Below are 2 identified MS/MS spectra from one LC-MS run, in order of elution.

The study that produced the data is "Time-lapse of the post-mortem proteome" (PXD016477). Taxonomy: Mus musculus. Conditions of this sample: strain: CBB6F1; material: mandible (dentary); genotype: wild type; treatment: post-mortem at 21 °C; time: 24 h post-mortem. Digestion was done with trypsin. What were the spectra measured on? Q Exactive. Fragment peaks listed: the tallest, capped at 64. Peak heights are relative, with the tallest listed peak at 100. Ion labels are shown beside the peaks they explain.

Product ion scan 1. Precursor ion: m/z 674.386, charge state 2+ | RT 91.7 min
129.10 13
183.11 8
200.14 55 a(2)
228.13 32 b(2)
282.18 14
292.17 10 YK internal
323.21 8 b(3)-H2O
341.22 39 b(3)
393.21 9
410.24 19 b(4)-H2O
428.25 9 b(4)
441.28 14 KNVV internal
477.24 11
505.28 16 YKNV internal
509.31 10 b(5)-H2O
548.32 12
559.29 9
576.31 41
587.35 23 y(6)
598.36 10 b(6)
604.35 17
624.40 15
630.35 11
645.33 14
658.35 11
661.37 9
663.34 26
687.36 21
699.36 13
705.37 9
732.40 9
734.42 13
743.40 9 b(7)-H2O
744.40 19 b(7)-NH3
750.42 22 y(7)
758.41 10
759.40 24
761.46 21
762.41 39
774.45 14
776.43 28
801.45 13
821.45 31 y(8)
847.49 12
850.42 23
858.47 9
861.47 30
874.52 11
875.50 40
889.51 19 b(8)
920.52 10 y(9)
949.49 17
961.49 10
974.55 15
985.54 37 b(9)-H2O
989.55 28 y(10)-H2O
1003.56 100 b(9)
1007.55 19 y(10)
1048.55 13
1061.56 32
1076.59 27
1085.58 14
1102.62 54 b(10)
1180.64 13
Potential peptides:
* NLLSVAYKNVVGA (confident)
Chemical formula: C61H102N16O18
Intensity explained: 46%

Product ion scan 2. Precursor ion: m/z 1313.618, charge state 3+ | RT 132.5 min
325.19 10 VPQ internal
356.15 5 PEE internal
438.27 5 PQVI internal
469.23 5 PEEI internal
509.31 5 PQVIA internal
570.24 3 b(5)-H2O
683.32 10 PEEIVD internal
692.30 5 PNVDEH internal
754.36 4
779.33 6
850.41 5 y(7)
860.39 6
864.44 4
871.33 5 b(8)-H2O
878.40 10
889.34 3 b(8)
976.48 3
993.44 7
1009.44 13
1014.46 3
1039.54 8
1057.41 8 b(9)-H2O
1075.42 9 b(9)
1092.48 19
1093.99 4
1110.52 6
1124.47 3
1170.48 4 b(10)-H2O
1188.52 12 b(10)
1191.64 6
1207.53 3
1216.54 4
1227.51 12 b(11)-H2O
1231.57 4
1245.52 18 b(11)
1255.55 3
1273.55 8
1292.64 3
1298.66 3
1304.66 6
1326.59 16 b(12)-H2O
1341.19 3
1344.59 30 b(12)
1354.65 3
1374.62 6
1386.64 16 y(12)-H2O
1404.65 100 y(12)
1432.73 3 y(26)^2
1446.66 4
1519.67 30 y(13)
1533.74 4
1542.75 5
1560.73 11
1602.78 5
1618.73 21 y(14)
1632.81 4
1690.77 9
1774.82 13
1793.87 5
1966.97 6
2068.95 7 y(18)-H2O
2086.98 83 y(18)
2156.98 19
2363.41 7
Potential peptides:
* EAMQQADDWLGVPQVIAPEEIVDPNVDEHSVMTYL (probable)
Chemical formula: C173H264N42O59S2
Intensity explained: 64%